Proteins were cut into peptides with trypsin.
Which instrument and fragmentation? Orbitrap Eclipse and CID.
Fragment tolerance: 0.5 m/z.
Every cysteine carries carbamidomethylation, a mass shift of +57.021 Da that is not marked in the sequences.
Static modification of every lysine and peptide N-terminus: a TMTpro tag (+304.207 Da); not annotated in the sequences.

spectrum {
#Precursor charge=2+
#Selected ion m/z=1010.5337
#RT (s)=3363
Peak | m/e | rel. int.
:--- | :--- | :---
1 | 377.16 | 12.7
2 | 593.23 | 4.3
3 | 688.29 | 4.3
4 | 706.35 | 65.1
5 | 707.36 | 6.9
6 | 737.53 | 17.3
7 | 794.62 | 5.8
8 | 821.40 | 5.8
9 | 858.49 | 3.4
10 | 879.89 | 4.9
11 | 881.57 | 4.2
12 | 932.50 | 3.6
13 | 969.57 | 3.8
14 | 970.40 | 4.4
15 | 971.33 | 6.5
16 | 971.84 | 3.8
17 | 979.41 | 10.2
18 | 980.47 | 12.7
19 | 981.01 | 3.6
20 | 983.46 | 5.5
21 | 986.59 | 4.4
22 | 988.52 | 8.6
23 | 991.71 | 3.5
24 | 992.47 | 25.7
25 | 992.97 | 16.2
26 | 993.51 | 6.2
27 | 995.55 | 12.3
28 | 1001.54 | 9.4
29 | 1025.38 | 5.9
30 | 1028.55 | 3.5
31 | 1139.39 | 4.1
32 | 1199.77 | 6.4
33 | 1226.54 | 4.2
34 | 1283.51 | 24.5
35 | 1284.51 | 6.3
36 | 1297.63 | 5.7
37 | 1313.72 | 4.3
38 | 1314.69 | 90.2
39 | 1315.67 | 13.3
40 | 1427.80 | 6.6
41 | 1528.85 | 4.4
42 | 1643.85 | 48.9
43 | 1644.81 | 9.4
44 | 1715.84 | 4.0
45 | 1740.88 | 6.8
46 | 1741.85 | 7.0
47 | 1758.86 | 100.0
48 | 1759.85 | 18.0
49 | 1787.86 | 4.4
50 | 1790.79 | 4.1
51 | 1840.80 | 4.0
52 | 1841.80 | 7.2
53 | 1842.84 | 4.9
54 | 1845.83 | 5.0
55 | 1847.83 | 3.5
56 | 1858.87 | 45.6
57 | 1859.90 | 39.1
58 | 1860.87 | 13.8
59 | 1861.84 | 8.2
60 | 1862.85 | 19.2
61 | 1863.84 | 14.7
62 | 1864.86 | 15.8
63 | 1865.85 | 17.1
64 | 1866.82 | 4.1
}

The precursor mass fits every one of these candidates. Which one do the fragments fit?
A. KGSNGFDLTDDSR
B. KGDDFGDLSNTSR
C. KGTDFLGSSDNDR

Candidate A. b and y ions matched in the spectrum: 20 for A, 7 for B and 5 for C.

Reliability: 99%
Peak annotations: 377.16 = y3 | 593.23 = y5 | 688.29 = y6-H2O | 706.35 = y6 | 707.36 = y6 isotope | 737.53 = b1 | 794.62 = b2 | 821.40 = y7 | 879.89 = b11^2 | 881.57 = b3 | 995.55 = b4 | 1001.54 = p-H2O^2 | 1025.38 = y9 | 1139.39 = y10 | 1199.77 = b6 | 1226.54 = y11 | 1283.51 = y12 | 1284.51 = y12 isotope | 1297.63 = b7-NH3 | 1314.69 = b7 | 1315.67 = b7 isotope | 1427.80 = b8 | 1528.85 = b9 | 1643.85 = b10 | 1644.81 = b10 isotope | 1740.88 = b11-H2O | 1758.86 = b11 | 1759.85 = b11 isotope | 1845.83 = b12